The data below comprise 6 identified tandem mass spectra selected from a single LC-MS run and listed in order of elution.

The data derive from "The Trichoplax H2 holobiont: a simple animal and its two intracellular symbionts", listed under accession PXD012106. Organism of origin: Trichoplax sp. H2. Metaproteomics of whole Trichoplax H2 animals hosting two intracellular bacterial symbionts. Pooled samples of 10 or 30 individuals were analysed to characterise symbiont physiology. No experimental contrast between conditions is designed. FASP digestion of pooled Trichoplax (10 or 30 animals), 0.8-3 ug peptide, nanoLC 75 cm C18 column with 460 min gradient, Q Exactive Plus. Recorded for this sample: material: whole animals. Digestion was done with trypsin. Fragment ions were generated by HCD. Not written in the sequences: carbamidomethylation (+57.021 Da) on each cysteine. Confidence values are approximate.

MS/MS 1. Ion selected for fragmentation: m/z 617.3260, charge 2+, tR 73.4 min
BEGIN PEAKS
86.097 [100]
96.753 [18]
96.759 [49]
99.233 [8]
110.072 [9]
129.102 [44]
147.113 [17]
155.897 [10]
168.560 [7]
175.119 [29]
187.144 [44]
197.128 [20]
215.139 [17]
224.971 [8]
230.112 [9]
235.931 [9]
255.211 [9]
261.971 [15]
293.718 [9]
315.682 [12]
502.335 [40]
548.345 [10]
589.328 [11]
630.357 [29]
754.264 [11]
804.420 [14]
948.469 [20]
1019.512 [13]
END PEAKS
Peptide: ITAGSSSPTGSLR
How sure: 90%
Share of listed intensity explained: 52%
Explained peaks:
175.12 y1
630.36 y6
315.68 y6^2
804.42 y8
948.47 y10
1019.51 y11
215.14 b2
197.13 b2-H2O
187.14 a2
230.11 internal TAG
86.10 L/I immonium

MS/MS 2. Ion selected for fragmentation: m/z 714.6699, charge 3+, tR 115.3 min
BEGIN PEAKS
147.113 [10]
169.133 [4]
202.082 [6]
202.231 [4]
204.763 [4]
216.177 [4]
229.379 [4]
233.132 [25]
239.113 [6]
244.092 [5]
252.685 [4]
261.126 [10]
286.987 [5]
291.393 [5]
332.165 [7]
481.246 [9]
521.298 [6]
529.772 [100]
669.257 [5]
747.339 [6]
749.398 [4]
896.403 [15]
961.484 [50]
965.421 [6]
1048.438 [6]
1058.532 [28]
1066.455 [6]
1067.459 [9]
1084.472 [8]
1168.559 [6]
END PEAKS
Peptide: SNESNHNLSTPPDDLSSTVK
How sure: 90%
Share of listed intensity explained: 73%
Explained peaks:
147.11 y1
521.30 y5
749.40 y7
961.48 y9
481.25 y9^2
1058.53 y10
529.77 y10^2
202.08 b2
669.26 b6
896.40 b8
1084.47 b10
965.42 b9-H2O
1066.46 b10-H2O
1067.46 b10-NH3
244.09 internal NE

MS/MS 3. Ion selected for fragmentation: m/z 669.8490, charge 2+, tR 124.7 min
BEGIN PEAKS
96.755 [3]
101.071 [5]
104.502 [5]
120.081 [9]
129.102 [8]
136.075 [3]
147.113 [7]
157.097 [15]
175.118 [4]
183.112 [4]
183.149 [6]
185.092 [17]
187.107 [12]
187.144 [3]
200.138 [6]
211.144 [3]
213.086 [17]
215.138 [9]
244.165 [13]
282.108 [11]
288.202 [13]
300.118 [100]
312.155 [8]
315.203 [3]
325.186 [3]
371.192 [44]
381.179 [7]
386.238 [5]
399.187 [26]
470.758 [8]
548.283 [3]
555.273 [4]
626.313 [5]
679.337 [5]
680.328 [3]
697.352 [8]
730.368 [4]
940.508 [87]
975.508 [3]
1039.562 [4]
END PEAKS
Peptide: SPDVPINTEAAPK
How sure: 99%
Share of listed intensity explained: 80%
Explained peaks:
147.11 y1
244.17 y2
315.20 y3
386.24 y4
730.37 y7
940.51 y9
470.76 y9^2
185.09 b2
300.12 b3
399.19 b4
129.10 y1-H2O
282.11 b3-H2O
381.18 b4-H2O
157.10 a2
371.19 a4
183.15 internal PI-CO
211.14 internal PI
213.09 internal PD
312.16 internal PDV
325.19 internal PIN
555.27 internal PINTE
626.31 internal PINTEA

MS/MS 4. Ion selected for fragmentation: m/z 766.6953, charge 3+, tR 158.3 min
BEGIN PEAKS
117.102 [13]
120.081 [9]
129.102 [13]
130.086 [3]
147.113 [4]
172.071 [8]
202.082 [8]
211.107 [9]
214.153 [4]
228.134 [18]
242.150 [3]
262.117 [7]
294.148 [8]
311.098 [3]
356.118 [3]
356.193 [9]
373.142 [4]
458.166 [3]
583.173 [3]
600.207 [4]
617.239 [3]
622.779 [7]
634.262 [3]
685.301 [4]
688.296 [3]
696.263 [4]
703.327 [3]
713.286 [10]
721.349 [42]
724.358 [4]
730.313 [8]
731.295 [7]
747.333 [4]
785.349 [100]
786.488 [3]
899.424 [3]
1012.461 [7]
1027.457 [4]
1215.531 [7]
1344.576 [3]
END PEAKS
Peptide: VQQLQEDIESTTSDYEREK
How sure: 90%
Share of listed intensity explained: 20%
Explained peaks:
147.11 y1
724.36 y5
1027.46 y8
1215.53 y10
1344.58 y11
228.13 b2
356.19 b3
129.10 y1-H2O
130.09 y1-NH3
211.11 b2-NH3
Further peaks fit a co-eluting peptide: GNSNFNIPGSSYM[+15.9949]K, charge 2, m/z 766.34; its peaks: b2 172.07, y2 294.15, b4 373.14, y6 688.30, b7 747.33, y7 785.35

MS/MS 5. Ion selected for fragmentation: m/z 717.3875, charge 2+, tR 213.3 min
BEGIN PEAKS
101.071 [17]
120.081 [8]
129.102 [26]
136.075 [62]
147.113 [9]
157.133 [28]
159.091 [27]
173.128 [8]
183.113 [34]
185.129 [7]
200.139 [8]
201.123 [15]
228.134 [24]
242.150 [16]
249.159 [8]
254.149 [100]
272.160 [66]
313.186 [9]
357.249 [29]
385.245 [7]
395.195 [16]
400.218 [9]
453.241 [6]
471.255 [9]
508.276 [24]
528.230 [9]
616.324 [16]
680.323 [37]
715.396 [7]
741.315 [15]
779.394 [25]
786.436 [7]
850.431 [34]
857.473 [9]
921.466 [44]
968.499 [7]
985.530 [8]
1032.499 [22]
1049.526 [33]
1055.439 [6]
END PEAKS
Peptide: ISAIQAAVGDLM[+15.9949]TK
How sure: 99%
Share of listed intensity explained: 81%
Explained peaks:
147.11 y1
395.20 y3
508.28 y4
680.32 y6
779.39 y7
850.43 y8
921.47 y9
1049.53 y10
201.12 b2
272.16 b3
385.25 b4
129.10 y1-H2O
616.32 y6-CH4SO
715.40 y7-CH4SO
786.44 y8-CH4SO
857.47 y9-CH4SO
985.53 y10-CH4SO
1032.50 y10-NH3
183.11 b2-H2O
254.15 b3-H2O
173.13 a2
357.25 a4
157.13 internal AI-CO
185.13 internal AI
228.13 internal AVG
242.15 internal IQ
313.19 internal AIQ
400.22 internal SAIQ
101.07 Q immonium

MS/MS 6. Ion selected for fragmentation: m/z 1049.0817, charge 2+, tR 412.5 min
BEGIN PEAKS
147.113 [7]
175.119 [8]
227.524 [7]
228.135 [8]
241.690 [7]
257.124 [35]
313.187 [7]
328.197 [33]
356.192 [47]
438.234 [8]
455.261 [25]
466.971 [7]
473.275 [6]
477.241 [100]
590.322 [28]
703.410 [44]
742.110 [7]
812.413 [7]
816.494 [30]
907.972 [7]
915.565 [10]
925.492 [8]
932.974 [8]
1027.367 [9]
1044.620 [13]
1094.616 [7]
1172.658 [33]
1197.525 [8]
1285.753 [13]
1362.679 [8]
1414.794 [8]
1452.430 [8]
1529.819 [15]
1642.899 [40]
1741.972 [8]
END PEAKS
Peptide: AANVVLDEIEQVILIGGSTR
How sure: 99%
Share of listed intensity explained: 83%
Explained peaks:
175.12 y1
477.24 y5
590.32 y6
703.41 y7
816.49 y8
915.57 y9
1172.66 y11
1285.75 y12
1414.79 y13
1529.82 y14
1642.90 y15
1741.97 y16
257.12 b3
356.19 b4
455.26 b5
812.41 b8
925.49 b9
438.23 b5-NH3
328.20 a4
228.14 internal QV
313.19 internal NVV